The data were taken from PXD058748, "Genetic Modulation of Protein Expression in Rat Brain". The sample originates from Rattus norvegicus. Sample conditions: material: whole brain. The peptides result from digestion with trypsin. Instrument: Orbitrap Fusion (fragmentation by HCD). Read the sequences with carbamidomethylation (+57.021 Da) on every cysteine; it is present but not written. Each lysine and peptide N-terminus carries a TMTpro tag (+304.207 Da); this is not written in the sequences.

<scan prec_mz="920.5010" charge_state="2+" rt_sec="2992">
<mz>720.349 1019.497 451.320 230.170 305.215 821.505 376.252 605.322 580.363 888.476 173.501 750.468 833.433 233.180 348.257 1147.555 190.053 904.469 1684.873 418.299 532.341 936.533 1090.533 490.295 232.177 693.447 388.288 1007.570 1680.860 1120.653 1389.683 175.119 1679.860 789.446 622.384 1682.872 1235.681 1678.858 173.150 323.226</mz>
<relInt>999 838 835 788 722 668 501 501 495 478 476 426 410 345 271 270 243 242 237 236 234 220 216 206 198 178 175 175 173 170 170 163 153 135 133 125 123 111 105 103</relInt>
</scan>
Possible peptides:
- ANDDLADAGLEK (confidence 0.99)
Error: +0.2 ppm; Share of listed intensity explained: 65%; Bond coverage: 11 of 11; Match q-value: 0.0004; Neutral mass: 1838.987 Da
Annotated peaks:
305.215 whole tag
348.257 a1
376.252 b1
451.320 y1
490.295 b2
580.363 y2
605.322 b3
693.447 y3
720.349 b4
750.468 y4
821.505 y5
833.433 b5
904.469 b6
936.533 y6
1007.570 y7
1019.497 b7
1090.533 b8
1120.653 y8
1147.555 b9
1235.681 y9
1389.683 b11